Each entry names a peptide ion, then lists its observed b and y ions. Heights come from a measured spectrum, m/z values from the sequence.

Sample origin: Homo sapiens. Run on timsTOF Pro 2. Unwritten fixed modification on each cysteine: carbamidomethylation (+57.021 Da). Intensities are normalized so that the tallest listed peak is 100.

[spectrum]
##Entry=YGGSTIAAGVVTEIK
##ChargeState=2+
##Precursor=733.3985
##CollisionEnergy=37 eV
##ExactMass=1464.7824
Product m/z|I %|label
579.277|100|b(6)
650.314|77|b(7)
688.424|60|y(6)
745.445|62|y(7)
778.373|34|b(9)
816.483|51|y(8)
877.441|44|b(10)
887.520|45|y(9)
1101.651|8|y(11)

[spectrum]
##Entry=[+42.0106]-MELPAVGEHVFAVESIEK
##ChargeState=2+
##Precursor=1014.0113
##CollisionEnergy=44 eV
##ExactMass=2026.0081
Product m/z|I %|label
303.101|85|b(2)
416.185|92|b(3)
513.238|52|b(4)
683.343|100|b(6)
869.407|80|b(8)
922.488|62|y(8)
1021.556|59|y(9)
1287.658|29|y(11)
1344.679|59|y(12)
1611.838|15|y(15)

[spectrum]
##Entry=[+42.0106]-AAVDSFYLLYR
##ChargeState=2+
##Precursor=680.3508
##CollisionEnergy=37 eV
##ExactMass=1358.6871
Product m/z|I %|label
185.092|72|b(2)
338.182|47|y(2)
451.266|68|y(3)
564.350|12|y(4)
727.414|92|y(5)
874.482|52|y(6)
961.514|90|y(7)
1076.541|71|y(8)
1175.609|100|y(9)

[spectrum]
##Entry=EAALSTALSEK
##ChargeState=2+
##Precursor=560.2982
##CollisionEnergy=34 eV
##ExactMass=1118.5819
Product m/z|I %|label
272.124|45|b(3)
276.155|39|y(2)
363.187|85|y(3)
476.271|83|y(4)
547.309|71|y(5)
648.356|78|y(6)
735.388|100|y(7)
844.441|36|b(9)
848.472|37|y(8)
919.509|77|y(9)
990.547|6|y(10)

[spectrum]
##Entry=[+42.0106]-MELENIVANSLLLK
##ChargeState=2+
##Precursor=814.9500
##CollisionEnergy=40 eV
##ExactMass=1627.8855
Product m/z|I %|label
260.197|36|y(2)
303.101|47|b(2)
373.281|35|y(3)
416.185|100|b(3)
545.228|45|b(4)
573.397|14|y(5)
659.271|40|b(5)
687.440|21|y(6)
758.477|27|y(7)
772.355|52|b(6)
857.545|55|y(8)
871.423|28|b(7)
970.630|20|y(9)
1084.672|9|y(10)
1213.715|12|y(11)
1326.799|8|y(12)
1455.842|9|y(13)

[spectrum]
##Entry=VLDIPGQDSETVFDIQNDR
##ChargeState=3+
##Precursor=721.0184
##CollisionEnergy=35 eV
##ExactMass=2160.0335
Product m/z|I %|label
328.187|100|b(3)
404.189|28|y(3)
532.247|68|y(4)
645.331|37|y(5)
760.358|25|y(6)
860.892|57|y(15)++
907.427|34|y(7)
1054.505|7|b(10)